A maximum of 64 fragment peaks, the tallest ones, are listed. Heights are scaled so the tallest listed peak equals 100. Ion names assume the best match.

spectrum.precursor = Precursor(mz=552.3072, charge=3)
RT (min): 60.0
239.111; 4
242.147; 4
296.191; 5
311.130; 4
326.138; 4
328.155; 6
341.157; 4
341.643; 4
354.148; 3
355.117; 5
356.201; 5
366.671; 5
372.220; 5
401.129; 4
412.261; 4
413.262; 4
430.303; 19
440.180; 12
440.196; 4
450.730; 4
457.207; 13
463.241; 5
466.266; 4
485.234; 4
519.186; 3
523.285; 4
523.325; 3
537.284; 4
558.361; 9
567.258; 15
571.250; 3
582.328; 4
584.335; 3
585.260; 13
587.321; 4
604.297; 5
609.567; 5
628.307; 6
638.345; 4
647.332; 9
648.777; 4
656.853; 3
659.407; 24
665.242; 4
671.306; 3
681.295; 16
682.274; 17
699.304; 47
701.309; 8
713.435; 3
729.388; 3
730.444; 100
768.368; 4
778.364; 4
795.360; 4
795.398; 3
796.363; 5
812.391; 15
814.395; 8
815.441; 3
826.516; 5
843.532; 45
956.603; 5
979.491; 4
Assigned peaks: 430.30 -> y4+ | 558.36 -> y5+ +Q | 659.41 -> y6+ +T | 730.44 -> y7+ +A | 843.53 -> y8+ +I | 956.60 -> y9+ +L | 457.21 -> b4+ | 585.26 -> b5+ +Q | 699.30 -> b6+ +N | 812.39 -> b7+ +L | 826.52 -> y8-NH3+ | 413.26 -> y8-H2O++ | 239.11 -> b2-H2O+ | 311.13 -> b3-NH3+ | 440.18 -> b4-NH3+ | 567.26 -> b5-H2O+ | 681.30 -> b6-H2O+ | 682.27 -> b6-NH3+ | 795.36 -> b7-NH3+ | 979.49 -> b9-NH3+ | 671.31 -> a6+ | 485.23 -> EQNL internal
Leading candidate: QQAEQNLIATQGLIK
Confidence: high
Alternatives: nothing close
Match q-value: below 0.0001; Source protein: Outer membrane protein, cobalt-zinc-cadmium efflux system (SAMN05444388_11472, A0A1M5UNJ6); Species: Flavobacterium johnsoniae; Order not shown by the fragments: Q1-E4, G12-K15

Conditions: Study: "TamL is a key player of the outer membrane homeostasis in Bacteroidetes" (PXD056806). Organism(s): Flavobacterium johnsoniae. Enzyme used for proteolysis: trypsin. Instrument: timsTOF Pro.